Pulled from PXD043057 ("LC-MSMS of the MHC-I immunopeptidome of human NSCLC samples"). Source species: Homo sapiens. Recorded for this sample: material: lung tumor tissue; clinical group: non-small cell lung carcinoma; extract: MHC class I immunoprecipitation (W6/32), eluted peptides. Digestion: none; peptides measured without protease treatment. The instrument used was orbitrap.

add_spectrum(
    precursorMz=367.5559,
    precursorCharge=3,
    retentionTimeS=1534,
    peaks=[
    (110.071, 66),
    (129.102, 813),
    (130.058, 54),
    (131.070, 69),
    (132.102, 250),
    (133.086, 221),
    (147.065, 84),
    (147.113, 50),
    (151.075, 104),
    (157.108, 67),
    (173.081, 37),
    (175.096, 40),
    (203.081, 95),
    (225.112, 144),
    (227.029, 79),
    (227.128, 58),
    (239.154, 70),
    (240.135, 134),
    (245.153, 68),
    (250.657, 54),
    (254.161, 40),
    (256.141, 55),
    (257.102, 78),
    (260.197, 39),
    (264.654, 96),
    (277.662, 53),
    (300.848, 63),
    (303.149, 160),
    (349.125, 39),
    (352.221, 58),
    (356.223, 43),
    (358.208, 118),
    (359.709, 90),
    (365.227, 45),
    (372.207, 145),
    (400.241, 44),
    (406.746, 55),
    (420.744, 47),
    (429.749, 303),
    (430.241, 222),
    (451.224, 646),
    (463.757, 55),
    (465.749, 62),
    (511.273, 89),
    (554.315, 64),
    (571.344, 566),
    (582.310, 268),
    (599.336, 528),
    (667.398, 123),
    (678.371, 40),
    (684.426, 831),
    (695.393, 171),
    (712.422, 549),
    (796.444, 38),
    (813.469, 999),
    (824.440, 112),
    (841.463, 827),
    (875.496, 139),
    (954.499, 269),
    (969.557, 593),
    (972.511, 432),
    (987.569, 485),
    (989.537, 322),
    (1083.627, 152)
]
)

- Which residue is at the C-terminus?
  Leucine or isoleucine, symbol L/I.

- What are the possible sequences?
  RRSQALEKL, very strong

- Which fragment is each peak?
  132.102	y1
157.108	b2++
256.141	b4-NH3++
260.197	y2
264.654	b4++
400.241	b3
511.273	b4-NH3
571.344	a5
582.310	b5-NH3
599.336	b5
684.426	a6
695.393	b6-NH3
712.422	b6
813.469	a7
824.440	b7-NH3
841.463	b7
969.557	b8

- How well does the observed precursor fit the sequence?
  We calculate m/z 367.5560, so the error is -0.3 ppm.

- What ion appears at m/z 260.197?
  The annotation at m/z 260.197 is y2, which stands for the last 2 residues (KL), charge 1+.

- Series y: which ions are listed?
  y1 and y2.